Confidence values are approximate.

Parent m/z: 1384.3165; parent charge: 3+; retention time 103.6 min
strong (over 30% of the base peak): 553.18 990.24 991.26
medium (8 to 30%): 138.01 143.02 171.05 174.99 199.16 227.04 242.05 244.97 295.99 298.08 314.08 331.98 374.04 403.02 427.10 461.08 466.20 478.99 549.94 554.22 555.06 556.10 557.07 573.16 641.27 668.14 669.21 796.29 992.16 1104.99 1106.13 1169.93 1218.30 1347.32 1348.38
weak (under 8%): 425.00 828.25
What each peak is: y1 +R = 174.99, y3 +YQ = 466.20, y4 +S = 553.18, y5 +D = 668.14, y6 +Q = 796.29, y8 +GH = 990.24, y10 +ID = 1218.30, y11 +E = 1347.32, y20++ = 1169.93, b2 +AV = 171.05, b3 +A = 242.05, b6 +SED = 573.16, a2 = 143.02, y4 M+1 = 554.22, y5 M+1 = 669.21, y8 M+1 = 991.26, y11 M+1 = 1348.38
Best candidate: AVASEDM[+15.9949]PESLPEAEQLLQQHAGIKDEIDGHQDSYQR, strong, 90%
Mass error: +2.2 ppm
Bond coverage: 12 of 36
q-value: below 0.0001
From protein: Spectrin beta chain, erythrocytic (SPTB, P11277)
Location: 1083-1119
Observed mass: 4149.928 Da
Stretches of unproven order: A1-V2, S4-D6, M7-L17, L18-D26, I28-D29, G30-H31, Y35-Q36

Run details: Sampled organism(s): Homo sapiens. Sample details: run type: fraction series; material: subcutaneous adipose tissue; fraction: gel slice 1. The proteins underwent trypsin digestion. Measurements were performed with Orbitrap Fusion Lumos as the instrument. MS2 resolution: low (0.5 m/z tolerance).